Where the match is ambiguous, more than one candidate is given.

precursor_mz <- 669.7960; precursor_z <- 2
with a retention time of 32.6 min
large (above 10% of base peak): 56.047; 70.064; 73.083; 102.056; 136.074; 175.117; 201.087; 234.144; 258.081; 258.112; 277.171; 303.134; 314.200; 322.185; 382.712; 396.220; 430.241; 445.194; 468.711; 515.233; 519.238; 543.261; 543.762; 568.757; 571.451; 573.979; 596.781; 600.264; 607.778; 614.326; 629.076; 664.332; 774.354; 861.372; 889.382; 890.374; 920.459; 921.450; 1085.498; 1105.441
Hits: {"SDVTGHEYTDSK": 0.30}
Measured neutral mass: 1337.577 Da
Assignments: y2 at 234.144; y10 2+ at 568.757; b10 at 1105.441; imm E at 102.056; b8 at 889.382; y8 2+ at 468.711; b8 2+ at 445.194; y9 2+ at 519.238; y7-H2O at 861.372; imm Y at 136.074

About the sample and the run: This sample is of Haloferax mediterranei ATCC 33500 origin. The sample: strain: R-4 (ATCC 33500); material: membrane fraction (detergent micelles); genotype: wild type; treatment: anaerobic with 50 mM nitrate (denitrifying); time: 6 days anaerobic incubation; medium: 20% salt water with 0.5% yeast extract; extract: Triton X-100 solubilised membrane proteins; method: reversed-phase peptide LC, positive ESI QTOF, Auto MS/MS. The protein sample was treated with trypsin for digestion. Precursors were fragmented using CID.